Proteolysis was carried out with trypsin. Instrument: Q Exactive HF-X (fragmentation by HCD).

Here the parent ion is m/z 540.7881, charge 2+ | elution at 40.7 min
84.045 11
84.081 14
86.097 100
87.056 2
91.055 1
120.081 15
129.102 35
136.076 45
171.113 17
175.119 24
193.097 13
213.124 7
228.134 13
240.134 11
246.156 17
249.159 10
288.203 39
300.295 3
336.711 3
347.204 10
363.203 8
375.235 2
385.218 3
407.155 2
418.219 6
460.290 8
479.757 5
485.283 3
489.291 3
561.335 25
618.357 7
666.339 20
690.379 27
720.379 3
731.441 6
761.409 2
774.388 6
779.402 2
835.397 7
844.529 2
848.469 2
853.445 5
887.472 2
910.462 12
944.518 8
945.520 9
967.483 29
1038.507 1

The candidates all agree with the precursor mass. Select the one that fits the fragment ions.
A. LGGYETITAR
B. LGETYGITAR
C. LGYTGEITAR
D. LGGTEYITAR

A fits best.

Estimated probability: 99%
Matched peaks:
ion	m/z
y1	175.119
y2	246.156
y3	347.204
y4	460.290
y5	561.335
y6	690.379
y7	853.445
y8	910.462
y9	967.483
b2	171.113
b3	228.134
y7-H2O^2	418.219
int GGYE	407.155
imm E-H2O	84.045
imm L/I	86.097
imm Y	136.076